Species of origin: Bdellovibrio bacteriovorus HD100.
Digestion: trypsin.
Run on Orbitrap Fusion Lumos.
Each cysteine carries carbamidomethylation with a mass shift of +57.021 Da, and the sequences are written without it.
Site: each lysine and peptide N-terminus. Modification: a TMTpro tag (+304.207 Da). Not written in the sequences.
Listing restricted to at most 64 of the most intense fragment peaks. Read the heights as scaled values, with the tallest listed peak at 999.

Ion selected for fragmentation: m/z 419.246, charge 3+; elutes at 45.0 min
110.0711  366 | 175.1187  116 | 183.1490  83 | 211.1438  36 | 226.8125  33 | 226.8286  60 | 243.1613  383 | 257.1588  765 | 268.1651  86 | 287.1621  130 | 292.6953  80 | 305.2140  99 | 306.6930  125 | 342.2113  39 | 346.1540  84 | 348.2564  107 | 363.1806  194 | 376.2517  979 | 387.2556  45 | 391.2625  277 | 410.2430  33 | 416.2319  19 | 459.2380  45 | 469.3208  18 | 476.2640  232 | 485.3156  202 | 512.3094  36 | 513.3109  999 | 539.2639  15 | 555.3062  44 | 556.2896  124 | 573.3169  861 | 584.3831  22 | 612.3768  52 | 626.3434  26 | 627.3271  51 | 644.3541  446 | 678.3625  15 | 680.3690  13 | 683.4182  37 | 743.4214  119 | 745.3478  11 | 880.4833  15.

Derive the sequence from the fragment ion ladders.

The precursor at m/z 419.246, charge 3+, has a neutral mass of 1254.716 Da.

y ions read from the C-terminal end; the starting point is water plus a proton (19.018):
y1 175.1187: +156.1009 = R
y3 363.1806: +188.0619 = maybe G + M, or S + T; order not shown
y4 476.2640: +113.0834 = L/I
y5 573.3169: +97.0529 = P
y6 644.3541: +71.0372 = A
y7 743.4214: +99.0673 = V
y8 880.4833: +137.0619 = H
From the end of the y ladder to the whole peptide (MH+): 375.24 = A with the terminal +304.21

b ions read from the N-terminal end; the starting point is a proton (1.007):
b1 376.2517: +375.2444 = A with the terminal +304.21
b2 513.3109: +137.0592 = H
b3 612.3768: +99.0659 = V
b4 683.4182: +71.0414 = A

So far the sequence reads AHVAPL(188.0619 Da)R, with masses in place of the unread parts. L = Leu or Ile.

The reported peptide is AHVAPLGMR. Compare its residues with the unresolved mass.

Gap 188.0619 -> GM (188.062)
Total: 1254.719 Da calculated, 1254.716 Da from the precursor.

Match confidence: 99%
Fragment annotation:
mz,ion
175.12,y1
363.18,y3
476.26,y4
573.32,y5
287.16,y5 2+
644.35,y6
743.42,y7
880.48,y8
376.25,b1
513.31,b2
257.16,b2 2+
612.38,b3
306.69,b3 2+
683.42,b4
342.21,b4 2+
346.15,y3-NH3
459.24,y4-NH3
556.29,y5-NH3
627.33,y6-NH3
348.26,a1
485.32,a2
584.38,a3
183.15,int. PL-CO
211.14,int. PL
268.17,int. VAP
110.07,immonium H
305.21,cleaved tag